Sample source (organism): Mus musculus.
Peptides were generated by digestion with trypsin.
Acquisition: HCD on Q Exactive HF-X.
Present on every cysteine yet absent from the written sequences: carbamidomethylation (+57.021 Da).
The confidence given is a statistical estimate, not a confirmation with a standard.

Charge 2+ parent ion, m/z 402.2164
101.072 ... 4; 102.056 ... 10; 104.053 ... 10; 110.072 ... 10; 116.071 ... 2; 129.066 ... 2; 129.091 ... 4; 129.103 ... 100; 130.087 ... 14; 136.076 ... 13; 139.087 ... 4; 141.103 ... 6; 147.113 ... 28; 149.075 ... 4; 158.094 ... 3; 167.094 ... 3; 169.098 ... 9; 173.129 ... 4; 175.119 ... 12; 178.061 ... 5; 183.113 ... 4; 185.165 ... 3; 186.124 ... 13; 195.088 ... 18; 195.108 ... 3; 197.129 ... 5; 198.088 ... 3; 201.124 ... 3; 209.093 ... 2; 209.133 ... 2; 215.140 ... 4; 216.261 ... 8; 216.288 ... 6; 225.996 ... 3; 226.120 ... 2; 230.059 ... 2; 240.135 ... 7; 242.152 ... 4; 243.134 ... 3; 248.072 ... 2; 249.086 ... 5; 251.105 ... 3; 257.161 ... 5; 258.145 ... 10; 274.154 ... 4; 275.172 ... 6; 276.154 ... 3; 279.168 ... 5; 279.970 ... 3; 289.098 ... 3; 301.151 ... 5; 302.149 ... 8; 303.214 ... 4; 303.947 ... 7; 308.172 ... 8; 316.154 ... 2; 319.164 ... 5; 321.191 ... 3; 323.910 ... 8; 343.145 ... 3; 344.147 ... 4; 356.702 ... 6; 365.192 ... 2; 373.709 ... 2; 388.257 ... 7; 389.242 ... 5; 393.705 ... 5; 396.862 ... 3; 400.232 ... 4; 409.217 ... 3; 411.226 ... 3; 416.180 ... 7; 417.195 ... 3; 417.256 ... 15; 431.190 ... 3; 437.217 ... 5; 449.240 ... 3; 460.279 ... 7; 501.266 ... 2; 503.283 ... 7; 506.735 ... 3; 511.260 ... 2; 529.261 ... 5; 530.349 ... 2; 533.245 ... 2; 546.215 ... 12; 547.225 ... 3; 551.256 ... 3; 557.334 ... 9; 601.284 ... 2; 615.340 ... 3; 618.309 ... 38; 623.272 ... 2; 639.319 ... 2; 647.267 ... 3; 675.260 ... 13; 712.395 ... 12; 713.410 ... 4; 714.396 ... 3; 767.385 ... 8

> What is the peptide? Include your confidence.
GKDDIQK
Confidence: very high

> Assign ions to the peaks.
101.072 -> imm. Q, 129.103 -> y1-H2O+, 130.087 -> y1-NH3+, 147.113 -> y1+, 169.098 -> b2-NH3+, 186.124 -> b2+, 257.161 -> y2-H2O+, 258.145 -> y2-NH3+, 275.172 -> y2+, 301.151 -> b3+, 344.147 -> DDI internal, 365.192 -> y6-NH3++, 373.709 -> y6++, 388.257 -> y3+, 393.705 -> precursor-NH3++, 416.180 -> b4+, 501.266 -> a5+, 503.283 -> y4+, 529.261 -> b5+, 601.284 -> y5-NH3+, 618.309 -> y5+, 639.319 -> b6-H2O+

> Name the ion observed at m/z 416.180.
Ion b4+ is the peak at m/z 416.180: the first 4 residues (GKDD), charge 1+.

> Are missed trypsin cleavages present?
Cleavage was missed after K2, for a total of 1.